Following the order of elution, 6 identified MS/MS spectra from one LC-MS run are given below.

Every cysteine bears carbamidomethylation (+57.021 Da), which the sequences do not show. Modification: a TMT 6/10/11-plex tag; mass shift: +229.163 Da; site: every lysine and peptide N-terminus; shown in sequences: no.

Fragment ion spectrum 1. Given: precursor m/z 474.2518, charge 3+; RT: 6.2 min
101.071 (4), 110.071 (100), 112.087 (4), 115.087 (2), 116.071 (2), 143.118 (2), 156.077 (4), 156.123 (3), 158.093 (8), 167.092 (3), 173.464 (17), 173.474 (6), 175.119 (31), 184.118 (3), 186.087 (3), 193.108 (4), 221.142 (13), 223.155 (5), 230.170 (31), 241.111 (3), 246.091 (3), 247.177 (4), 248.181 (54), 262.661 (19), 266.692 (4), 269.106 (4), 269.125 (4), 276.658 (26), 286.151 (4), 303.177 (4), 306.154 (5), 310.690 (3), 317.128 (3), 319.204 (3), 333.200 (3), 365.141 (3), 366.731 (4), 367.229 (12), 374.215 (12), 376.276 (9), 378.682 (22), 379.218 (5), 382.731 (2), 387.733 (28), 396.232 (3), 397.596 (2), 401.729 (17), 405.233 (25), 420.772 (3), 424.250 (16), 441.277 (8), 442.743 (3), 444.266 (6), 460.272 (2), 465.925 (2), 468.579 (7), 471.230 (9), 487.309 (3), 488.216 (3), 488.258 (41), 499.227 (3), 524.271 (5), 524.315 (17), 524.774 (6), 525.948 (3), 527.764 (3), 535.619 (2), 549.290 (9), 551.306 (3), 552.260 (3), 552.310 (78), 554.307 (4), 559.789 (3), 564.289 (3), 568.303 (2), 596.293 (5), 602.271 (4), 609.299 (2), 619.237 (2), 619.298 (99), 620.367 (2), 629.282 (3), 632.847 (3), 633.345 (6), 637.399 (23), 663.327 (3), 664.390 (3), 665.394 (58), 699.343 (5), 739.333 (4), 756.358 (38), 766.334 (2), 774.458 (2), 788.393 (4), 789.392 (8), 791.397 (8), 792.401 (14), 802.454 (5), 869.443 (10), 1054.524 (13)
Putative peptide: HGQLHMNAQR (99%)
Share of listed intensity explained: 67%
Species: Chaetomium thermophilum
Fragment annotation: immonium Q at 101.071, immonium H at 110.071, immonium R-NH3 at 112.087, y1-NH3 at 158.093, y1 at 175.119, b1++ at 184.118, int. GQ at 186.087, tag ion at 230.170, int. HM-CO at 241.111, int. MN at 246.091, int. HM at 269.106, b3++ at 276.658, y2-NH3 at 286.151, y2 at 303.177, int. MNA at 317.128, b4++ at 333.200, b1 at 367.229, y3 at 374.215, y6++ at 378.682, b5++ at 401.729, b2 at 424.250, prec-NH3+++ at 468.579, y4-NH3 at 471.230, y4 at 488.258, b7++ at 524.271, a3 at 524.315, b7++ 13C at 524.774, y9++ at 527.764, b3 at 552.310, b8++ at 559.789, y5-NH3 at 602.271, y5 at 619.298, a4 at 637.399, b4 at 665.394, y6-NH3 at 739.333, y6 at 756.358, a5 at 774.458, b5 at 802.454, y7 at 869.443, y9 at 1054.524

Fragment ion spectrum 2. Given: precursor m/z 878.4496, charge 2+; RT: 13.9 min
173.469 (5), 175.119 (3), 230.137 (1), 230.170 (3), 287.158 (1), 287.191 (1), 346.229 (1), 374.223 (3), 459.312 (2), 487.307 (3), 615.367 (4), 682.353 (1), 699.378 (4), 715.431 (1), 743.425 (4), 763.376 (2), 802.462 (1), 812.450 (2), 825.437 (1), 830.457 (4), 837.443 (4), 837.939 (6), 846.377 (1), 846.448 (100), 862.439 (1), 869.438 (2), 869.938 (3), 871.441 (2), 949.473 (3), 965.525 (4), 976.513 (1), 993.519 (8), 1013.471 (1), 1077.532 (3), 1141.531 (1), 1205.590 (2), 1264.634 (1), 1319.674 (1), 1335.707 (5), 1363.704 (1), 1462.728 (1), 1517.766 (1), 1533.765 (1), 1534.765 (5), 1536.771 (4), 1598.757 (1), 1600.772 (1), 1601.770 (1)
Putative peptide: GSLQQSYPSSVM(+15.99)AR (99%)
Share of listed intensity explained: 80%
Species: Chaetomium thermophilum
Fragment annotation: y1 at 175.119, tag ion at 230.170, b1 at 287.191, a2 at 346.229, b2 at 374.223, a3 at 459.312, b3 at 487.307, b4 at 615.367, y7-CH4SO at 699.378, a5 at 715.431, b5 at 743.425, y7 at 763.376, a6 at 802.462, b6-H2O at 812.450, b6 at 830.457, prec-CH4SO++ at 846.448, y8-CH4SO at 862.439, prec-H2O++ at 869.438, prec-NH3++ at 869.938, y9-CH4SO at 949.473, a7 at 965.525, b7 at 993.519, y9 at 1013.471, y10-CH4SO at 1077.532, y10 at 1141.531, y11-CH4SO at 1205.590, b10 at 1264.634, a11 at 1335.707, b11 at 1363.704

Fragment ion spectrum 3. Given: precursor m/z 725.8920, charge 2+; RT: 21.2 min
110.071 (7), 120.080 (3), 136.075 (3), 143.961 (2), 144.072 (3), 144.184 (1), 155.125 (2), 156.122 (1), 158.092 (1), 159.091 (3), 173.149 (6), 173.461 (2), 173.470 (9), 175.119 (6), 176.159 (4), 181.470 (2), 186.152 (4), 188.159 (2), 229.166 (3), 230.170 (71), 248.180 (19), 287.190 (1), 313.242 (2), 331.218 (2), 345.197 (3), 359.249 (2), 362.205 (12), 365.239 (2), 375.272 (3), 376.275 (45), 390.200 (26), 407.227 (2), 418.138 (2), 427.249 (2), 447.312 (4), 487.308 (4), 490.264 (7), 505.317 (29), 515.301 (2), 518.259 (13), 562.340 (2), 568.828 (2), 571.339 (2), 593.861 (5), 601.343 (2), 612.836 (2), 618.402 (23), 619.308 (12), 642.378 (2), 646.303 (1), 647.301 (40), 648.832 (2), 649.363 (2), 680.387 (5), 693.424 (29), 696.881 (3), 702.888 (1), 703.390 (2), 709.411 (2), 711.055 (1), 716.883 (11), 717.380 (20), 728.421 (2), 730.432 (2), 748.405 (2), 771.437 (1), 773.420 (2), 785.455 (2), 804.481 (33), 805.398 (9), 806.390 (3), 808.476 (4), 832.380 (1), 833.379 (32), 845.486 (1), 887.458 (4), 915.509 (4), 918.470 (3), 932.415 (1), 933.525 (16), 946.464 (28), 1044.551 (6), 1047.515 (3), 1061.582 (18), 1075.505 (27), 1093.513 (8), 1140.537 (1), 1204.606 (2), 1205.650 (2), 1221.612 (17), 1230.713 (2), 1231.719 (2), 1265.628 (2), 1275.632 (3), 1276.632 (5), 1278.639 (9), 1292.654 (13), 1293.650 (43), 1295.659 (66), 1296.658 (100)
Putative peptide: CQEWLEK (99%)
Share of listed intensity explained: 50%
Species: Chaetomium thermophilum
Fragment annotation: immonium W at 159.091, tag ion at 230.170, y1-NH3 at 359.249, a1 at 362.205, y1 at 376.275, b1 at 390.200, y2-H2O at 487.308, a2 at 490.264, y2 at 505.317, b2 at 518.259, y3 at 618.402, a3 at 619.308, b3 at 647.301, prec-H2O++ at 716.883, prec-NH3++ at 717.380, y4 at 804.481, b4 at 833.379, y5-H2O at 915.509, a5 at 918.470, y5 at 933.525, b5 at 946.464, y6-NH3 at 1044.551, a6 at 1047.515, y6 at 1061.582, b6 at 1075.505

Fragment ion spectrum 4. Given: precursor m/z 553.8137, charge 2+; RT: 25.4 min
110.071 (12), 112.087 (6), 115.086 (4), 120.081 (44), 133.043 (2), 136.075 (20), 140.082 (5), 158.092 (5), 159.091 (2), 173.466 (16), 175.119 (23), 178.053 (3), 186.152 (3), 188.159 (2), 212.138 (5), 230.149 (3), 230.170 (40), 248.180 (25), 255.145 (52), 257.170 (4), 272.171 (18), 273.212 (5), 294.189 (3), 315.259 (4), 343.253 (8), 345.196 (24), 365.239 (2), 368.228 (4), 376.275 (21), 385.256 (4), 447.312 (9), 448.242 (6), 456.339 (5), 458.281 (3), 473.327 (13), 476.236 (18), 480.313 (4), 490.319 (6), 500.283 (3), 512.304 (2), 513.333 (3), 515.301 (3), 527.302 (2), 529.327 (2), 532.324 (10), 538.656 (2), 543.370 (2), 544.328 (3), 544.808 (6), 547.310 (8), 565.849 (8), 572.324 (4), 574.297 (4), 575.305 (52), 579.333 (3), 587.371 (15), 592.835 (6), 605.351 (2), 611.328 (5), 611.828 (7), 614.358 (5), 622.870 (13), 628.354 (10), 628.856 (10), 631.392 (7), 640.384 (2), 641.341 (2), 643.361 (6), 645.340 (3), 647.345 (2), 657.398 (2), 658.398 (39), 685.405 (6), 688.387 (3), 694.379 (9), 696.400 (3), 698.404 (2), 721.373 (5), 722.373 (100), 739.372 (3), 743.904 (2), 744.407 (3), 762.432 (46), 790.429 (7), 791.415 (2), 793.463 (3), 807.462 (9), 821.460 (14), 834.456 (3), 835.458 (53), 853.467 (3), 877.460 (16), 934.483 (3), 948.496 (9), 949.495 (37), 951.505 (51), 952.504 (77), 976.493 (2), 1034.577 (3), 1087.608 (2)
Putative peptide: DMVFLPR (99%)
Share of listed intensity explained: 47%
Species: Chaetomium thermophilum
Fragment annotation: immonium R-NH3 at 112.087, immonium F at 120.081, y1-NH3 at 158.092, y1 at 175.119, tag ion at 230.170, y2-NH3 at 255.145, y2 at 272.171, b1 at 345.196, y3-NH3 at 368.228, y3 at 385.256, a2 at 448.242, b2 at 476.236, y4-NH3 at 515.301, y4 at 532.324, prec-H2O++ at 544.808, a3 at 547.310, b3 at 575.305, y5 at 631.392, a4 at 694.379, b4 at 722.373, y6 at 762.432, a5 at 807.462, b5 at 835.458
Probably co-isolated: LISDYFNGKEPNK [z=4] - y1 at 376.275, b2 at 456.339, y2 at 490.319, b3 at 543.370, y3 at 587.371, b4 at 658.398, b5 at 821.460

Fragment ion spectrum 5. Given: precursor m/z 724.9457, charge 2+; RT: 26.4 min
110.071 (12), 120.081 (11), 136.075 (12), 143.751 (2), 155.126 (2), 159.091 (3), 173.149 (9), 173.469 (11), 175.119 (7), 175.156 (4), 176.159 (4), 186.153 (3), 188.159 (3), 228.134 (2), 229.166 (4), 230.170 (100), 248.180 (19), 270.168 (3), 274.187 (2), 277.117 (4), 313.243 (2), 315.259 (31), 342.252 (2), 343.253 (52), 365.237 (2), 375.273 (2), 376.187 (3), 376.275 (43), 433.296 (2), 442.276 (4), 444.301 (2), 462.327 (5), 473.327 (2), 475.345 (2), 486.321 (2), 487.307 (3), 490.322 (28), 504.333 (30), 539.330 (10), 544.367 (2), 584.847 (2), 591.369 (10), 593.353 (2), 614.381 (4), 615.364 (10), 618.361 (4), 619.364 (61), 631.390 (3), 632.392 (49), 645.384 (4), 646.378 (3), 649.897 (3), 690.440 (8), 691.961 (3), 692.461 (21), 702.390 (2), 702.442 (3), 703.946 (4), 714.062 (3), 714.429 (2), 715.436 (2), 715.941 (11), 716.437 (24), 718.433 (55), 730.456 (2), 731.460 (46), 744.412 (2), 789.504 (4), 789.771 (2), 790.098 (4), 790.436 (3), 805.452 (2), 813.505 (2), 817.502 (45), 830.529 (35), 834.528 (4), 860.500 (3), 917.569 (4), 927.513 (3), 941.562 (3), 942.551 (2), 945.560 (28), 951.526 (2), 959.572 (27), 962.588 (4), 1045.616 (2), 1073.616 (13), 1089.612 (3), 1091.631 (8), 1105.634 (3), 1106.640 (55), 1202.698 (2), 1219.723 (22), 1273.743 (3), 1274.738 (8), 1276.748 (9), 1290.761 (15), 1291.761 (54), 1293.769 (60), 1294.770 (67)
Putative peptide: LFEVVQQK (99%)
Share of listed intensity explained: 63%
Species: Chaetomium thermophilum
Fragment annotation: immonium F at 120.081, int. VQ at 228.134, tag ion at 230.170, int. FE at 277.117, a1 at 315.259, b1 at 343.253, int. FEV at 376.187, y1 at 376.275, a2 at 462.327, y2-H2O at 486.321, y2-NH3 at 487.307, b2 at 490.322, y2 at 504.333, a3 at 591.369, y3-H2O at 614.381, y3-NH3 at 615.364, b3 at 619.364, y3 at 632.392, a4 at 690.440, y4-NH3 at 714.429, prec-H2O++ at 715.941, prec-NH3++ at 716.437, b4 at 718.433, y4 at 731.460, a5 at 789.504, y5-NH3 at 813.505, b5 at 817.502, y5 at 830.529, a6 at 917.569, y6-H2O at 941.562, y6-NH3 at 942.551, b6 at 945.560, y6 at 959.572, a7 at 1045.616, b7 at 1073.616, y7-NH3 at 1089.612, y7 at 1106.640

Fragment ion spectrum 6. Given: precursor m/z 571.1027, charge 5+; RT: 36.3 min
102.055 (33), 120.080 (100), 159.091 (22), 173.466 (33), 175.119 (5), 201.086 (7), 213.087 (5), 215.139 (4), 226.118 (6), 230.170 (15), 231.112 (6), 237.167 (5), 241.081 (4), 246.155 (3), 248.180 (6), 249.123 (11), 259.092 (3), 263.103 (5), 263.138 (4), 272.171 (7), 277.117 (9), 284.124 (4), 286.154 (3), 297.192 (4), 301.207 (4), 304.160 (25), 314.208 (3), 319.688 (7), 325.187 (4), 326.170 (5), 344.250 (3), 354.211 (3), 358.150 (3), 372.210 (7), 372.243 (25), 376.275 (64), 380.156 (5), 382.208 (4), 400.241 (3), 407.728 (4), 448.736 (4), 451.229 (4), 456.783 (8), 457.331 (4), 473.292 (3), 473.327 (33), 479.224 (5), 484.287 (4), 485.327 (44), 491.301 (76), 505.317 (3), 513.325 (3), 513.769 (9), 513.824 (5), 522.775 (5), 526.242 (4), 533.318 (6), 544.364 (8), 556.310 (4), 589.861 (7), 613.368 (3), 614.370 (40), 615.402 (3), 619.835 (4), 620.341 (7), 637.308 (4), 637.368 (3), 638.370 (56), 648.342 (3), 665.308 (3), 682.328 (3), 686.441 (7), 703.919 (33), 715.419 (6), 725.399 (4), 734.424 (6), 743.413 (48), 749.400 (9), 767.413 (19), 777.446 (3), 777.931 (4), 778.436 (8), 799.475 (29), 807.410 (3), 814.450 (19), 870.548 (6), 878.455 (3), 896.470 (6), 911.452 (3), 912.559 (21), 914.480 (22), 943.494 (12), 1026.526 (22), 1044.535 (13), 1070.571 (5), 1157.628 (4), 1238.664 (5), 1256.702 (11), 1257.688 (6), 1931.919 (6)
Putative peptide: AAIEEAETIVWNGPAGVFEFDK (99%)
Share of listed intensity explained: 66%
Species: Chaetomium thermophilum
Fragment annotation: immonium E at 102.055, immonium F at 120.080, immonium W at 159.091, int. EA at 201.086, int. TI at 215.139, int. GPA at 226.118, tag ion at 230.170, int. EE-H2O at 241.081, y2++ at 246.155, int. FE-CO at 249.123, int. EE at 259.092, int. FD at 263.103, int. FE at 277.117, int. VW at 286.154, b1 at 301.207, int. TIV at 314.208, y3++ at 319.688, int. PAGV at 325.187, a2 at 344.250, int. WNG at 358.150, b2 at 372.243, y1 at 376.275, y5-H2O++ at 448.736, a3 at 457.331, y2-H2O at 473.292, b3 at 485.327, y2 at 491.301, b4 at 614.370, y9++ at 619.835, y3 at 638.370, y10++ at 648.342, a5 at 715.419, b5-H2O at 725.399, b5 at 743.413, y4-H2O at 749.400, y4 at 767.413, b6 at 814.450, y5-H2O at 896.470, y5 at 914.480, b7 at 943.494, b8-H2O at 1026.526, b8 at 1044.535, y7 at 1070.571, b9 at 1157.628, y9 at 1238.664, b10 at 1256.702
Probably co-isolated: IDIIDILAAAPK [z=3] - y2 at 473.327, y3 at 544.364, y4 at 615.402, y5 at 686.441, b5 at 799.475, b6 at 912.559

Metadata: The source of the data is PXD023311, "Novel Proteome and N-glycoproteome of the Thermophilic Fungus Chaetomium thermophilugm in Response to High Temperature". The material is from Thermochaetoides thermophila. Sample conditions: strain: CGMCC 3.17990; material: mycelium; medium: CCM medium; time: 3 days growth; temperature: 30, 50 and 55 °C mixed in one TMT set; fraction: 15. Proteolytic enzyme: trypsin. The mass spectrometer used was Q Exactive Plus, with HCD as the fragmentation method.